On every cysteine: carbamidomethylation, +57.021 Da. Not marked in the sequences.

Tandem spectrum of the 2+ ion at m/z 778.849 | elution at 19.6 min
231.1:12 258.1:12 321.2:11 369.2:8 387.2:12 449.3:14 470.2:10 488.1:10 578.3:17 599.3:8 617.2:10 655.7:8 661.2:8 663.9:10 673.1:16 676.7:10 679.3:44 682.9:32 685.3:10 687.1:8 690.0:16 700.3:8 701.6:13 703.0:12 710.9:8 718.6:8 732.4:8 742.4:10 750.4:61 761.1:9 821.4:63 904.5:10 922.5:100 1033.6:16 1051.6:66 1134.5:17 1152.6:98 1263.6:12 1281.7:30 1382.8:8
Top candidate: SSTETETAATEQSSK (near certain)
Formula: C60H101N17O31 | Calculated monoisotopic mass: 1555.6849 Da | Share of listed intensity explained: 77% | Backbone bonds with an ion: 11 of 14
Fragment matches:
- b3-H2O, 258.1
- y3, 321.2
- b4-H2O, 387.2
- y4, 449.3
- b5-H2O, 488.1
- y5, 578.3
- b6-H2O, 617.2
- y6, 679.3
- y13-H2O(2+), 682.9
- y7-H2O, 732.4
- y7, 750.4
- y8, 821.4
- y9-H2O, 904.5
- y9, 922.5
- y10-H2O, 1033.6
- y10, 1051.6
- y11-H2O, 1134.5
- y11, 1152.6
- y12-H2O, 1263.6
- y12, 1281.7
- y13, 1382.8

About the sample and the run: Conditions of this sample: run type: fraction series; organism: Candidatus Nanohaloarchaeum antarcticus with Halorubrum lacusprofundi (enrichment co-culture); material: cells (whole cell protein extract); extract: SDS-PAGE gel slice, in-gel trypsin digest; fraction: gel slice 175-315 kDa. Cleaved with trypsin. MS used: Orbitrap Fusion Lumos. Expect fragment mass errors of up to 0.5 m/z.